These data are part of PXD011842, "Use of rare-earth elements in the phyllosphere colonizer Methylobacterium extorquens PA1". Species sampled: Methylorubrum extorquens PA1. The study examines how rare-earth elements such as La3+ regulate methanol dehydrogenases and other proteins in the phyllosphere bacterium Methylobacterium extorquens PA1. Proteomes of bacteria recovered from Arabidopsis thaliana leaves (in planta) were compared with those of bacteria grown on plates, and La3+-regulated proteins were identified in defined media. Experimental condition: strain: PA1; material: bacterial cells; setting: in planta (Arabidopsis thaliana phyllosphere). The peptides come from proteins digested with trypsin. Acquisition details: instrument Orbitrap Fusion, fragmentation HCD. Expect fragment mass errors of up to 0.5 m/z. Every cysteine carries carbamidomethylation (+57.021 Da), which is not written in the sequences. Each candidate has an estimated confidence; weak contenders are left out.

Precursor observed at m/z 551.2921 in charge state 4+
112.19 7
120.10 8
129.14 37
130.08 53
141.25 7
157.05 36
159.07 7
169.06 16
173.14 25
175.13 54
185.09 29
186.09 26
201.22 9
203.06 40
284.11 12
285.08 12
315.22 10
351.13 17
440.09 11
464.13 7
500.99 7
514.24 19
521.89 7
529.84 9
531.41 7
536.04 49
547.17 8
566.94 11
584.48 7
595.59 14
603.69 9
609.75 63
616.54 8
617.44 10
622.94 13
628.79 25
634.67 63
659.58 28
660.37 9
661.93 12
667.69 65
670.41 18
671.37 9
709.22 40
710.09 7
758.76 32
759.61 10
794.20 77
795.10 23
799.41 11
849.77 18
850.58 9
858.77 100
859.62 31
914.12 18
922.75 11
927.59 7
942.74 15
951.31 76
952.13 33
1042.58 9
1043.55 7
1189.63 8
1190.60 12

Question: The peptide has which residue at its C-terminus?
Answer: K, lysine.

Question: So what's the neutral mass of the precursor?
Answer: It comes to 2201.139 Da, via (m/z − 1.00728) × 4.

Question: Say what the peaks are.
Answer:
120.10 → immonium F
129.14 → y1-H2O
175.13 → a2
185.09 → b2-H2O
203.06 → b2
284.11 → b3-H2O
351.13 → y3
440.09 → y11³⁺
464.13 → y8²⁺
514.24 → y4
521.89 → y9²⁺
529.84 → y14³⁺
595.59 → y10²⁺
634.67 → y17³⁺
659.58 → y11²⁺
667.69 → y18³⁺
670.41 → y6
671.37 → y6 13C
709.22 → y12²⁺
758.76 → y13²⁺
794.20 → y14²⁺
799.41 → y7
858.77 → y15²⁺
922.75 → y16²⁺
927.59 → y8
951.31 → y17²⁺
1042.58 → y9
1043.55 → y9 13C
1189.63 → y10

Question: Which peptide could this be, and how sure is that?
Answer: TTVGQEAVVKFDKEGVYGFK
Chance of being right: 99%